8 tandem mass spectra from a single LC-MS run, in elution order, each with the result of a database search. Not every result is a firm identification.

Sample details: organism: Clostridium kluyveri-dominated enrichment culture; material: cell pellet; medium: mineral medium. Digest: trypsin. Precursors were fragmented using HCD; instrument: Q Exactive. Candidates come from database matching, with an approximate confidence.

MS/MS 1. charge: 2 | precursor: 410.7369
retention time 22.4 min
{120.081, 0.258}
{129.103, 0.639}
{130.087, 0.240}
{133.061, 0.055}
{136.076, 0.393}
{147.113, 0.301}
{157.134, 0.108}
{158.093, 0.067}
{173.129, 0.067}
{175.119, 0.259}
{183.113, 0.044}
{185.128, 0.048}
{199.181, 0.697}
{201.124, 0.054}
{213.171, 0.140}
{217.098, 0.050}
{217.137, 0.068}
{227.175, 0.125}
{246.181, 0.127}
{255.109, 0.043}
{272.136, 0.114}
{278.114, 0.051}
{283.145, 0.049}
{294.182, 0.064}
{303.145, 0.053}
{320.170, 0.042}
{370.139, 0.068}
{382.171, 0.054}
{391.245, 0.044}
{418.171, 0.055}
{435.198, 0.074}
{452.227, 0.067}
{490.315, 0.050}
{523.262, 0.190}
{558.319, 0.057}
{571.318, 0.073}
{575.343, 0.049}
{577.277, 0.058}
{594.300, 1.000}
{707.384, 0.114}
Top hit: LIAAYNR 0.90
Molecular formula: C37H61N11O10
Labelled peaks:
{120.081, 0.258} = ?
{129.103, 0.639} = ?
{130.087, 0.240} = ?
{133.061, 0.055} = ?
{136.076, 0.393} = imm(Y)
{147.113, 0.301} = ?
{157.134, 0.108} = IA-CO internal
{158.093, 0.067} = y(1)-NH3
{173.129, 0.067} = ?
{175.119, 0.259} = y(1)
{183.113, 0.044} = ?
{185.128, 0.048} = IA internal
{199.181, 0.697} = a(2)
{201.124, 0.054} = ?
{213.171, 0.140} = ?
{217.098, 0.050} = ?
{217.137, 0.068} = ?
{227.175, 0.125} = b(2)
{246.181, 0.127} = ?
{255.109, 0.043} = ?
{272.136, 0.114} = y(2)-NH3
{278.114, 0.051} = YN internal
{283.145, 0.049} = ?
{294.182, 0.064} = ?
{303.145, 0.053} = ?
{320.170, 0.042} = ?
{370.139, 0.068} = ?
{382.171, 0.054} = ?
{391.245, 0.044} = ?
{418.171, 0.055} = ?
{435.198, 0.074} = y(3)-NH3
{452.227, 0.067} = y(3)
{490.315, 0.050} = ?
{523.262, 0.190} = y(4)
{558.319, 0.057} = ?
{571.318, 0.073} = ?
{575.343, 0.049} = ?
{577.277, 0.058} = y(5)-NH3
{594.300, 1.000} = y(5)
{707.384, 0.114} = y(6)

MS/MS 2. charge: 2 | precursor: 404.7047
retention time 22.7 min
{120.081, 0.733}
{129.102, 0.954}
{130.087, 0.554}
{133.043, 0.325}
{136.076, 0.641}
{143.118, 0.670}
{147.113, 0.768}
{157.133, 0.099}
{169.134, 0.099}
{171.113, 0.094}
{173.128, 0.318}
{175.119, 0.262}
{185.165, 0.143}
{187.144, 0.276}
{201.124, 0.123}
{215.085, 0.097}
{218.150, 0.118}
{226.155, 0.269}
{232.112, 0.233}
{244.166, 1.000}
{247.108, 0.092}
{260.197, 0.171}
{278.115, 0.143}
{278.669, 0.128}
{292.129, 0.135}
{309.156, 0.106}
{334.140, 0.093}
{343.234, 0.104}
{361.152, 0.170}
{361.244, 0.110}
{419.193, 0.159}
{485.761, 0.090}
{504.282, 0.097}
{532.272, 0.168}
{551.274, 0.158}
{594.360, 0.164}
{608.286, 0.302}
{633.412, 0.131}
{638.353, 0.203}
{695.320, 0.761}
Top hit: ISGFC[Carbamidomethyl]PK 0.85; alternatively anything else 0.15
Molecular formula: C36H57N9O10S
Labelled peaks:
{120.081, 0.733} = imm(F)
{129.102, 0.954} = y(1)-H2O
{130.087, 0.554} = y(1)-NH3
{133.043, 0.325} = imm(C(cam))
{136.076, 0.641} = ?
{143.118, 0.670} = ?
{147.113, 0.768} = y(1)
{157.133, 0.099} = ?
{169.134, 0.099} = ?
{171.113, 0.094} = ?
{173.128, 0.318} = a(2)
{175.119, 0.262} = ?
{185.165, 0.143} = ?
{187.144, 0.276} = ?
{201.124, 0.123} = b(2)
{215.085, 0.097} = ?
{218.150, 0.118} = ?
{226.155, 0.269} = y(2)-H2O
{232.112, 0.233} = ?
{244.166, 1.000} = y(2)
{247.108, 0.092} = ?
{260.197, 0.171} = ?
{278.115, 0.143} = ?
{278.669, 0.128} = ?
{292.129, 0.135} = SGF internal
{309.156, 0.106} = ?
{334.140, 0.093} = ?
{343.234, 0.104} = ?
{361.152, 0.170} = ?
{361.244, 0.110} = ?
{419.193, 0.159} = ?
{485.761, 0.090} = ?
{504.282, 0.097} = ?
{532.272, 0.168} = ?
{551.274, 0.158} = ?
{594.360, 0.164} = ?
{608.286, 0.302} = y(5)
{633.412, 0.131} = ?
{638.353, 0.203} = ?
{695.320, 0.761} = y(6)

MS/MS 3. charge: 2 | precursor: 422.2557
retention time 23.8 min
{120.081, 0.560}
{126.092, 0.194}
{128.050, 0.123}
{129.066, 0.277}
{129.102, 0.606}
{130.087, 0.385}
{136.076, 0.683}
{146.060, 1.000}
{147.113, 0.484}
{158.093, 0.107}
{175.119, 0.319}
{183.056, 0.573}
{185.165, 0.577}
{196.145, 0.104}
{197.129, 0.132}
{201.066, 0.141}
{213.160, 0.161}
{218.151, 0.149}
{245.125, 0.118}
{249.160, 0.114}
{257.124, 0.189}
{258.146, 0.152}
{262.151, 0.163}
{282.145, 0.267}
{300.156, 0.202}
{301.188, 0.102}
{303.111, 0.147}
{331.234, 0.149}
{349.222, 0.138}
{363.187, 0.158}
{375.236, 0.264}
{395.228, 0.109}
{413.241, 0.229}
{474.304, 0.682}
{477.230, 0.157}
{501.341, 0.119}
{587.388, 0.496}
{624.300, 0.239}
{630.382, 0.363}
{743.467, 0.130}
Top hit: GAQIVISR 0.95
Molecular formula: C36H66N12O11
Labelled peaks:
{120.081, 0.560} = ?
{126.092, 0.194} = ?
{128.050, 0.123} = ?
{129.066, 0.277} = b(2)
{129.102, 0.606} = ?
{130.087, 0.385} = ?
{136.076, 0.683} = ?
{146.060, 1.000} = ?
{147.113, 0.484} = ?
{158.093, 0.107} = y(1)-NH3
{175.119, 0.319} = y(1)
{183.056, 0.573} = ?
{185.165, 0.577} = ?
{196.145, 0.104} = ?
{197.129, 0.132} = ?
{201.066, 0.141} = ?
{213.160, 0.161} = ?
{218.151, 0.149} = ?
{245.125, 0.118} = y(2)-NH3
{249.160, 0.114} = ?
{257.124, 0.189} = b(3)
{258.146, 0.152} = ?
{262.151, 0.163} = y(2)
{282.145, 0.267} = ?
{300.156, 0.202} = ?
{301.188, 0.102} = ?
{303.111, 0.147} = ?
{331.234, 0.149} = ?
{349.222, 0.138} = y(6)-H2O++
{363.187, 0.158} = ?
{375.236, 0.264} = y(3)
{395.228, 0.109} = ?
{413.241, 0.229} = ?
{474.304, 0.682} = y(4)
{477.230, 0.157} = ?
{501.341, 0.119} = ?
{587.388, 0.496} = y(5)
{624.300, 0.239} = ?
{630.382, 0.363} = ?
{743.467, 0.130} = ?

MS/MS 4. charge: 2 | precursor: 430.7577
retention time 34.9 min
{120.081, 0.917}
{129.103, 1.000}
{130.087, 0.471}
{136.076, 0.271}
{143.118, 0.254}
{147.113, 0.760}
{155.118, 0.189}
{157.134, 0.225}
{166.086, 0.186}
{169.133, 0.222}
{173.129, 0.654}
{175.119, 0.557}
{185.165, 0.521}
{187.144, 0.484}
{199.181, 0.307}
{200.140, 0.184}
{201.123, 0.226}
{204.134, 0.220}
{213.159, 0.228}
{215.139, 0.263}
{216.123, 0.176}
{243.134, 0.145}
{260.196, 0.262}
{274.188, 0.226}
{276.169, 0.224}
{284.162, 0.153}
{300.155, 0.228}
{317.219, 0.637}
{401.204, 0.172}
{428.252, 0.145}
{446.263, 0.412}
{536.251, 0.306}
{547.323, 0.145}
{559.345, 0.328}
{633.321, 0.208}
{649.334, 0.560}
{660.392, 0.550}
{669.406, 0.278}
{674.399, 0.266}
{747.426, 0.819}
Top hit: LSTLEGIK 0.99
Molecular formula: C38H69N9O13
Labelled peaks:
{120.081, 0.917} = ?
{129.103, 1.000} = y(1)-H2O
{130.087, 0.471} = y(1)-NH3
{136.076, 0.271} = ?
{143.118, 0.254} = ?
{147.113, 0.760} = y(1)
{155.118, 0.189} = ?
{157.134, 0.225} = ?
{166.086, 0.186} = ?
{169.133, 0.222} = ?
{173.129, 0.654} = a(2)
{175.119, 0.557} = ?
{185.165, 0.521} = ?
{187.144, 0.484} = ?
{199.181, 0.307} = ?
{200.140, 0.184} = ?
{201.123, 0.226} = b(2)
{204.134, 0.220} = ?
{213.159, 0.228} = ?
{215.139, 0.263} = ?
{216.123, 0.176} = ?
{243.134, 0.145} = ?
{260.196, 0.262} = y(2)
{274.188, 0.226} = ?
{276.169, 0.224} = ?
{284.162, 0.153} = b(3)-H2O
{300.155, 0.228} = LEG internal
{317.219, 0.637} = y(3)
{401.204, 0.172} = TLEG internal
{428.252, 0.145} = y(4)-H2O
{446.263, 0.412} = y(4)
{536.251, 0.306} = ?
{547.323, 0.145} = ?
{559.345, 0.328} = y(5)
{633.321, 0.208} = ?
{649.334, 0.560} = ?
{660.392, 0.550} = y(6)
{669.406, 0.278} = ?
{674.399, 0.266} = ?
{747.426, 0.819} = y(7)

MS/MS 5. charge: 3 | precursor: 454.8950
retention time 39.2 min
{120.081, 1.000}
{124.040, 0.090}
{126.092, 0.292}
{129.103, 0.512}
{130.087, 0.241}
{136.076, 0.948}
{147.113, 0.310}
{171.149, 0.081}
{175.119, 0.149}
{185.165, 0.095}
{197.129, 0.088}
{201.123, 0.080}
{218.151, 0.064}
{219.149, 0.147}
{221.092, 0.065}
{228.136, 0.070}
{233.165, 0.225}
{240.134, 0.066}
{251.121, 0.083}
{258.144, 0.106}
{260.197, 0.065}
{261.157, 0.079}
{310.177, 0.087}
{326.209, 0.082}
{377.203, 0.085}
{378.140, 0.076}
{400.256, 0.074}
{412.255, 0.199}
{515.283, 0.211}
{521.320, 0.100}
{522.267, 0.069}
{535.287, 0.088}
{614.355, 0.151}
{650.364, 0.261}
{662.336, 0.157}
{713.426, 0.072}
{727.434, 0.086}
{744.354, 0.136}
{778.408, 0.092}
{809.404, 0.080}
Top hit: unassigned

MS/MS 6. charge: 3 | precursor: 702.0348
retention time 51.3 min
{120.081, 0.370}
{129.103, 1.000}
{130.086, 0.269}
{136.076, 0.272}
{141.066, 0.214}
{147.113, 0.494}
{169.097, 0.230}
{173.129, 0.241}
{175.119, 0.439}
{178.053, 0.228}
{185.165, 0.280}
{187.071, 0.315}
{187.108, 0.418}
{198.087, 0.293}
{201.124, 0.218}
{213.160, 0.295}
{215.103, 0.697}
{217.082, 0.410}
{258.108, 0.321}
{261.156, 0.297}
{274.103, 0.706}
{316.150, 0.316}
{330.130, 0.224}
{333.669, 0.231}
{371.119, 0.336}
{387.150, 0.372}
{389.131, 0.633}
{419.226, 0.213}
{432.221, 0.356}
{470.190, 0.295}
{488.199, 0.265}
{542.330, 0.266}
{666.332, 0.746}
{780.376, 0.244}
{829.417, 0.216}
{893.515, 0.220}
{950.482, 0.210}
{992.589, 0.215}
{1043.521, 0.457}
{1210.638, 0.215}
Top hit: no reliable match

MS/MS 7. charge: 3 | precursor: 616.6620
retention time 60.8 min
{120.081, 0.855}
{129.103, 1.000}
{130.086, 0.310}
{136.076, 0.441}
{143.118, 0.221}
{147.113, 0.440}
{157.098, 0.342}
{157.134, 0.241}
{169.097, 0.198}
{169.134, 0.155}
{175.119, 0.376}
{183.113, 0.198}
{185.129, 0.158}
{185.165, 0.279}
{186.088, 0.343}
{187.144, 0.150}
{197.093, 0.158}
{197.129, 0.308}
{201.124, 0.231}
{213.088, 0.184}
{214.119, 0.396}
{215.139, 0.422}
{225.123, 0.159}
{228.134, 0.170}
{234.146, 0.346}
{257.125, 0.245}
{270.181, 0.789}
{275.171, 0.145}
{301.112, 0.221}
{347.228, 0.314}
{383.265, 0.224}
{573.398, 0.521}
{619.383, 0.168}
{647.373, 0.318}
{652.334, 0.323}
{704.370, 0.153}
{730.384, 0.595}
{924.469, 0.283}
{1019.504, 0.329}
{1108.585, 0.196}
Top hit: no peptide assigned

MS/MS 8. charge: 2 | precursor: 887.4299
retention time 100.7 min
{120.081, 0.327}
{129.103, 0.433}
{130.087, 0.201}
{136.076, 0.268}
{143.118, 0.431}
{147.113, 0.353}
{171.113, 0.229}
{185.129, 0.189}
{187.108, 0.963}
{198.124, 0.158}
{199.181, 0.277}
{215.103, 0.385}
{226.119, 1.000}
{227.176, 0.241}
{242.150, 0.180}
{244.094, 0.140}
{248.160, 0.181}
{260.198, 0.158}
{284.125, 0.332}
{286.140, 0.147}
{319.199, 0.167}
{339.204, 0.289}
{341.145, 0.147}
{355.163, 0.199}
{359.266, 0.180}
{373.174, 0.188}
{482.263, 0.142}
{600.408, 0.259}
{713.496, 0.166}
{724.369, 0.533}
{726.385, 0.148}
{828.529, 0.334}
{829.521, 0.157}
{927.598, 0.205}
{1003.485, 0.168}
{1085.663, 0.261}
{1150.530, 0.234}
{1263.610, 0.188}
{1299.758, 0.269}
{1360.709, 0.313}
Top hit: no peptide assigned